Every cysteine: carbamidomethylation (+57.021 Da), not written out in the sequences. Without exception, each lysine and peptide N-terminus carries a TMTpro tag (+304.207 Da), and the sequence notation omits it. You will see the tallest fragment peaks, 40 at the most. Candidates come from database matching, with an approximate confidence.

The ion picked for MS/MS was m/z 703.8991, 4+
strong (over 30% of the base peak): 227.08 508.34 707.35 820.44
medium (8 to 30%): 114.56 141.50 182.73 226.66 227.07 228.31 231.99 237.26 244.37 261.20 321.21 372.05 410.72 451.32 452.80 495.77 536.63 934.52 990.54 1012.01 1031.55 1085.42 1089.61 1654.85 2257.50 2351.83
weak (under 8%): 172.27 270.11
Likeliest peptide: GTDELLGVMDQVTIINSTLGK
Posterior probability: 0.90
PTMs: only the fixed ones; Monoisotopic mass: 2811.5549 Da; Precursor error: +4.4 ppm; Matched intensity: 41%; Bond coverage: 6 of 20; Protein match: Glycine C-acetyltransferase (Gcat, A0A0G2K2Q2); Residues: 242-262; Residues whose order the peaks leave open: G1-E4, L6-G7, M9-L19
Annotated peaks: y1 = 451.32 | y2 = 508.34 | b4 = 707.35 | b5 = 820.44 | b7 = 990.54 | b8 = 1089.61

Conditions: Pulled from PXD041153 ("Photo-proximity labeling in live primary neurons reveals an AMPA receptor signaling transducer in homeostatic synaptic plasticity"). Species sampled: Rattus norvegicus. Antibody-directed photo-proximity biotinylation in live neurons, streptavidin enrichment, digestion, TMT labelling and fractionation; nanoLC C18 120 min gradient on Orbitrap Exploris 480 with FAIMS (-50/-57/-64 V), positive DDA, HCD. Sample conditions: material: primary neurons. Proteins were digested with trypsin. Note that the instrument was Orbitrap Exploris 480. The peak lists were processed by MaxQuant, which moves fragments of known charge to their 1+ m/z.